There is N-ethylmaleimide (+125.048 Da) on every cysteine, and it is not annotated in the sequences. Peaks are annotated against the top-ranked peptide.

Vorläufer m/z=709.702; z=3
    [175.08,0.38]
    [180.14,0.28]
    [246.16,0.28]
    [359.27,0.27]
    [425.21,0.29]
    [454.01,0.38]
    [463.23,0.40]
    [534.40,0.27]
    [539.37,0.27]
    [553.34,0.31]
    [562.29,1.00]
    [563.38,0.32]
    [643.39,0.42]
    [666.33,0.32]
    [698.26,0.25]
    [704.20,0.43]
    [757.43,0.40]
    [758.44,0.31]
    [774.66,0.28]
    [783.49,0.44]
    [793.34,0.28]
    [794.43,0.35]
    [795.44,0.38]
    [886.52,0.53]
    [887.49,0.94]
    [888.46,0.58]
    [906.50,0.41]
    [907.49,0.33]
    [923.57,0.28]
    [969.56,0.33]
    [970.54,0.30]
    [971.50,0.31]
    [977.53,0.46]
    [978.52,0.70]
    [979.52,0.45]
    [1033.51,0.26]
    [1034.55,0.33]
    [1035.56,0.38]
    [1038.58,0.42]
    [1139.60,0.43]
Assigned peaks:
- y_1, 175.08
- b_1, 180.14
- y_3, 425.21
- b_4, 463.23
- a_5, 534.40
- y_4, 553.34
- b_5, 562.29
- b_5 13C, 563.38
- y_5, 666.33
- y_13-18(2+) or y_13-17(2+), 774.66
- y_13(2+), 783.49
- y_6, 795.44
- b_8, 887.49
- b_8 13C, 888.46
- y_7, 923.57
- y_8, 1038.58
- y_9, 1139.60
Potential peptides: {"[+42.0106]-HGLLVPNNTTDQELQHIR": "more likely than not"}
Neutral mass: 2126.084 Da

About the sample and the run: The study covers Homo sapiens and Mus musculus. Recorded for this sample: extract: in-gel tryptic digest. The digestion used trypsin. Measured on Orbitrap Fusion Lumos (HCD). Fragment tolerance: 0.5 m/z.